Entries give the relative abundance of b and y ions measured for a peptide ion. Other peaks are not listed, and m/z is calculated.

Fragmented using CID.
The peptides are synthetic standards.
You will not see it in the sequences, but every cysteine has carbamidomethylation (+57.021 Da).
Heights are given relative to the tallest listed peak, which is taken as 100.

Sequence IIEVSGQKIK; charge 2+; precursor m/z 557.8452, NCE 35
```
227.175;21% b2
260.197;4% y2
330.706;2% y6++
356.218;20% b3
380.240;3% y7++
388.292;3% y3
428.250;2% b8++
444.761;42% y8++
455.286;6% b4
501.303;39% y9++
516.350;3% y4
542.318;5% b5
573.372;21% y5
660.404;59% y6
727.398;3% b7
759.472;47% y7
855.493;6% b8
888.515;100% y8
968.578;17% b9
1001.599;3% y9
```

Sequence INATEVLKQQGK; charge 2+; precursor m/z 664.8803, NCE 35
```
204.134;9% y2
228.134;18% b2
299.171;13% b3
332.193;13% y3
351.219;4% y6++
400.219;7% b4
435.258;4% b8++
460.251;36% y4
465.274;7% y8++
499.287;9% b9++
515.798;31% y9++
529.262;11% b5
551.317;100% y10++
563.317;22% b10++
588.346;78% y5
591.828;16% b11++
608.338;82% y11++
628.330;31% b6
701.430;64% y6
741.414;22% b7
800.499;62% y7
869.509;13% b8
929.541;51% y8
997.568;24% b9
1030.589;40% y9
1101.626;36% y10
1125.626;18% b10
1182.648;20% b11
1215.669;4% y11
```

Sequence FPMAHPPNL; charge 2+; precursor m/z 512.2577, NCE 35
```
245.128;9% b2
246.145;2% y2
343.198;3% y3
376.169;2% b3
389.689;2% b7++
390.197;11% y7++
438.723;100% y8++
440.250;78% y4
447.206;53% b4
577.309;4% y5
584.265;52% b5
648.346;10% y6
681.318;2% b6
778.370;2% b7
779.387;40% y7
876.440;6% y8
892.413;6% b8
```

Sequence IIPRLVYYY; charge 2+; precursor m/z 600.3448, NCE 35
```
182.081;5% y1
227.175;20% b2
345.145;20% y2
346.745;2% b6++
428.276;1% b7++
480.329;2% b4
487.261;88% y7++
508.208;23% y3
509.808;16% b8++
543.803;2% y8++
692.482;45% b6
855.545;28% b7
973.514;100% y7
1018.608;20% b8
```

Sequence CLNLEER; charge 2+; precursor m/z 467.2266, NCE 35
```
175.119;5% y1
274.122;30% b2
304.162;22% y2
388.165;15% b3
433.204;27% y3
501.249;8% b4
546.288;23% y4
630.292;8% b5
660.331;100% y5
759.334;2% b6
773.415;3% y6
```